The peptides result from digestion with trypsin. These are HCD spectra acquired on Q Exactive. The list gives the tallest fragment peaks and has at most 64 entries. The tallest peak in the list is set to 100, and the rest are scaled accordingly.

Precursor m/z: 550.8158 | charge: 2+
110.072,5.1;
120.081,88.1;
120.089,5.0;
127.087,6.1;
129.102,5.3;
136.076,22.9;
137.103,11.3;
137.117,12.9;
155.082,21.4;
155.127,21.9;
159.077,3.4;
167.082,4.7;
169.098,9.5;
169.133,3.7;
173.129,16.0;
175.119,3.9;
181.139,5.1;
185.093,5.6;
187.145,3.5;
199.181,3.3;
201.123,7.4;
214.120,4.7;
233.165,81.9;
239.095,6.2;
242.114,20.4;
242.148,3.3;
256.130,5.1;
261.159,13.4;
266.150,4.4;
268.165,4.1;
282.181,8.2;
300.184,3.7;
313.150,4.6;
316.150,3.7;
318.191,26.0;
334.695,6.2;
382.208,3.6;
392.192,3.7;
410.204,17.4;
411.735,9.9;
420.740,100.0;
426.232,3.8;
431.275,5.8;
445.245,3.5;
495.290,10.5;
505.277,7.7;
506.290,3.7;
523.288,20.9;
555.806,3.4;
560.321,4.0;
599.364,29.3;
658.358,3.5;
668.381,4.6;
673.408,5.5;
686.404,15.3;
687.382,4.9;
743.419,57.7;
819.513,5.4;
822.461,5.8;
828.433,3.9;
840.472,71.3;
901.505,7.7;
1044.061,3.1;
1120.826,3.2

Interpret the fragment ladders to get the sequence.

With a charge of 2+, the precursor at m/z 550.8158 amounts to 1099.617 Da as a neutral molecule.

y-ion ladder, read starting at the C-terminus, from H2O plus a proton (19.018):
y1 155.127: +136.109 = K(+8.01)
y2 318.191: +163.064 = Y
y3 431.275: +113.084 = L/I
y5 599.364: +168.089 = possibly A + P
y6 686.404: +87.040 = S
y7 743.419: +57.015 = G
y8 840.472: +97.053 = P
Subtract the last y ion from the whole peptide (MH+): 260.15 = possibly F + L/I

These steps get as far as [260.15 Da]PGS[168.089 Da]LYK(+8), leaving the gaps open. Mass does not tell L from I, so L stands for either.

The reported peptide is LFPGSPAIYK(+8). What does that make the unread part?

260.15: LF, 260.152 by calculation
168.089: PA, 168.090 by calculation
Total: 1099.616 Da calculated, 1099.617 Da from the precursor.

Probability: 0.99
Interpreted peaks:
immonium F 120.081
PG-28 internal 127.087
immonium Y 136.076
y1-18 137.117
PG internal 155.082
y1 155.127
SP-18 internal 167.082
PA internal 169.098
SP internal 185.093
a2 233.165
PGS internal 242.114
SPA internal 256.130
b2 261.159
PAI internal 282.181
y5(2+) 300.184
GSPA internal 313.150
y2 318.191
y6-18(2+) 334.695
PGSPA internal 410.204
y8-18(2+) 411.735
y8(2+) 420.740
y3 431.275
PAIY internal 445.245
PGSPAI internal 523.288
y5 599.364
y6-18 668.381
y6 686.404
y7 743.419
y8-18 822.461
y8 840.472